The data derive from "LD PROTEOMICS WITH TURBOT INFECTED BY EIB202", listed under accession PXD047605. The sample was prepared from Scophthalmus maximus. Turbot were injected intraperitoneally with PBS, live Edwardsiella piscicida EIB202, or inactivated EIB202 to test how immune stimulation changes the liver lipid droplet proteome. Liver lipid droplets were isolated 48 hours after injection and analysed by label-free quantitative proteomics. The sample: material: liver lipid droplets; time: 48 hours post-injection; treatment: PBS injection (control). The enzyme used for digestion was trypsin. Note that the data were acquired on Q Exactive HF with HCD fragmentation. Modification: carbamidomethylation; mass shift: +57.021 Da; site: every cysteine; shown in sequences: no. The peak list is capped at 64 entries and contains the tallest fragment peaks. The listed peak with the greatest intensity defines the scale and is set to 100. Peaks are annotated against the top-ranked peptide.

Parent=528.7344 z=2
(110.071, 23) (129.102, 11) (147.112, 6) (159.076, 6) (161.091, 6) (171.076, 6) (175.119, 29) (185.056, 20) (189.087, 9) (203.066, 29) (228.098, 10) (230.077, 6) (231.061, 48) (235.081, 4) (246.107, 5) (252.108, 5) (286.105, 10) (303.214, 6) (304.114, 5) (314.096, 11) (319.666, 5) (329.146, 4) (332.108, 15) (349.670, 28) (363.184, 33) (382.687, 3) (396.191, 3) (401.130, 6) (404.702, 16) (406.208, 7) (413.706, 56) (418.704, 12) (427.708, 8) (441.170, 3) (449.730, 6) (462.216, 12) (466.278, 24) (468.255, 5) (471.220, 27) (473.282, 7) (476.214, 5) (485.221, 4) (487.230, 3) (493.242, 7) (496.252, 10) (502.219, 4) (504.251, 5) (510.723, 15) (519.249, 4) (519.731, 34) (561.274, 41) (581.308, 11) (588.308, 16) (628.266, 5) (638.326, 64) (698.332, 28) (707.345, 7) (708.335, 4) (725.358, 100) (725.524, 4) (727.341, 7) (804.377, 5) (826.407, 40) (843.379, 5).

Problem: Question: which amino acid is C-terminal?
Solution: R, that is, arginine.

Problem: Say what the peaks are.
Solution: y1 +R 175.119; y4 +AVQ 473.282; y5 +D 588.308; y6^2 +H 363.184; y7^2 +E 427.708; y8^2 +D 485.221; b2 +SD 203.066; b3 +E 332.108; y6-NH3 708.335; y7-H2O^2 418.704; y8-H2O^2 476.214; b2-H2O 185.056; b3-H2O 314.096; a3 304.114; precursor-H2O^2 519.731; Imm-H 110.071

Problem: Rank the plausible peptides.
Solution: SDEHDAVQR [90%]
Probably mixed in: DDTSGDYKR [z=2] - b2 231.061; y2 303.214; y3 466.278; y5 638.326; y6 725.358; y7 826.407